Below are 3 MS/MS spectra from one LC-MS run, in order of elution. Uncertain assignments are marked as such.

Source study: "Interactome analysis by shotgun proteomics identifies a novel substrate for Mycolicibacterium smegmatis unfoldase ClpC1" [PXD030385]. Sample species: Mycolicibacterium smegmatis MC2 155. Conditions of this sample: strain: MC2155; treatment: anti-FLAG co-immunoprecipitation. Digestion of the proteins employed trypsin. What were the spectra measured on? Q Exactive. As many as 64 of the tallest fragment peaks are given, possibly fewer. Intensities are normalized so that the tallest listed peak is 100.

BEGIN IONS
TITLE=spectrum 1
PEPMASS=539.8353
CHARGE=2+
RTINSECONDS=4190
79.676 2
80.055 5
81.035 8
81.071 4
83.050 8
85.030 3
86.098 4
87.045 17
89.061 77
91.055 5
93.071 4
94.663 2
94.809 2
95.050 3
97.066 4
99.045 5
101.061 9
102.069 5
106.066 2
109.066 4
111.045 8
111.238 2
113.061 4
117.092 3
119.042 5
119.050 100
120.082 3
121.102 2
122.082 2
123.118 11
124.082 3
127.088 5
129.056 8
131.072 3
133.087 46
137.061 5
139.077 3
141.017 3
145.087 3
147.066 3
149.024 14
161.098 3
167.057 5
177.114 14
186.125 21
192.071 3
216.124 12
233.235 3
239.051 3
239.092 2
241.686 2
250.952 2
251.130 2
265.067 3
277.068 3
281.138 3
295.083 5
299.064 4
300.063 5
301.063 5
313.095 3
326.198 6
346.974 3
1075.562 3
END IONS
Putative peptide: unassigned
Precursor neutral mass: 1077.656 Da

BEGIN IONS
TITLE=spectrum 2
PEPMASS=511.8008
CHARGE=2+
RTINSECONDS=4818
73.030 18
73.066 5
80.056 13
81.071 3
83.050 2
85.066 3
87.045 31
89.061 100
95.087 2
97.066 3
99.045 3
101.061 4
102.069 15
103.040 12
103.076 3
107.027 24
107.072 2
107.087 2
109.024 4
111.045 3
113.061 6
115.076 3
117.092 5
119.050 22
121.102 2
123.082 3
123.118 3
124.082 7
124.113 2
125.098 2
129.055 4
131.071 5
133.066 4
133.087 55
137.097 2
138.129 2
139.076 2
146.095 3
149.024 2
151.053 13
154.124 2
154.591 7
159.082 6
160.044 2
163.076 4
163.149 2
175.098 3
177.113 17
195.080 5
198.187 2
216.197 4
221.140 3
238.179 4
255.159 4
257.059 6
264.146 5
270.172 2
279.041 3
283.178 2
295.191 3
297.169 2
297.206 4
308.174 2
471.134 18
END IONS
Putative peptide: no confident match
Precursor neutral mass: 1021.587 Da

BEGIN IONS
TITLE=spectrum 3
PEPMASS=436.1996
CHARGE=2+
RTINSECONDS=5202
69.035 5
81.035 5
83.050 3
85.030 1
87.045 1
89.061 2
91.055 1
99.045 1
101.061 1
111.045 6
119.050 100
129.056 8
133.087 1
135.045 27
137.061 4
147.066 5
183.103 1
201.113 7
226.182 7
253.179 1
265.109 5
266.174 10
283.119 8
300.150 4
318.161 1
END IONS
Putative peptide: unknown
Precursor neutral mass: 870.385 Da